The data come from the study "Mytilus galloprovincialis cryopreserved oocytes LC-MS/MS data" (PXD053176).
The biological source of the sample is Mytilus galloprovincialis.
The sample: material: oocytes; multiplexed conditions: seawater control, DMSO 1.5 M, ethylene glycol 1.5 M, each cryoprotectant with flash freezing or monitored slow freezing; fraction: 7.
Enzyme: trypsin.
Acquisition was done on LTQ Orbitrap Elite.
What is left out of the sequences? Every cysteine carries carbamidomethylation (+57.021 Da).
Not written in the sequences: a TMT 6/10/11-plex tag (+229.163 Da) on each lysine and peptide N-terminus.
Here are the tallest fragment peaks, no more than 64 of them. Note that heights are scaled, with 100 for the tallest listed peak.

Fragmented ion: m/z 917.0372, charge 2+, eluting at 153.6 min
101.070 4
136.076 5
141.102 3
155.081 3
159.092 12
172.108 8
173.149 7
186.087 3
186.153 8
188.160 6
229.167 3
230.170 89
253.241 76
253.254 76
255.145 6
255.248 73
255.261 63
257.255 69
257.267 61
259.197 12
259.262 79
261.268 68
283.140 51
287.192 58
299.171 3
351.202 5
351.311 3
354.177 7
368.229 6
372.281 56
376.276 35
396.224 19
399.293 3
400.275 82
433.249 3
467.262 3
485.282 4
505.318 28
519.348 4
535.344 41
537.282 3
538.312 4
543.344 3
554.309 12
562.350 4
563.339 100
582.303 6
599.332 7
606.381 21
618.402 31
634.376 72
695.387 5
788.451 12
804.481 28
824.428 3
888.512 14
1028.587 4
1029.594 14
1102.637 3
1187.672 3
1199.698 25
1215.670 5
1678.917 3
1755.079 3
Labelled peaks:
y1: 376.276
y2: 505.318
y3: 618.402
y4: 804.481
y7: 1102.637
y8: 1199.698
b1: 287.192
b2: 400.275
b3: 563.339
b4: 634.376
b6: 788.451
b8: 1029.594
b9: 1215.670
a1: 259.197
a2: 372.281
a3: 535.344
a4: 606.381
a9: 1187.672
internal-PG: 155.081
internal-GQ: 186.087
internal-PGQ: 283.140
internal-GQL: 299.171
internal-APGQ: 354.177
internal-PGQL: 396.224
internal-PGQLW: 582.303
internal-PGQLWL: 695.387
Q immonium: 101.070
Y immonium: 136.076
W immonium: 159.092
whole tag: 230.170
Top candidate: GLYAPGQLWLEK, probability 0.99
Theoretical neutral mass: 1832.0602 Da
Matched intensity: 55%
Source protein: Signal peptidase complex catalytic subunit SEC11 (MGAL_10B032605, A0A8B6BZM8)
Organism: Mytilus galloprovincialis
Precursor neutral mass: 1832.060 Da
Residues the ladder does not order: Q7-L8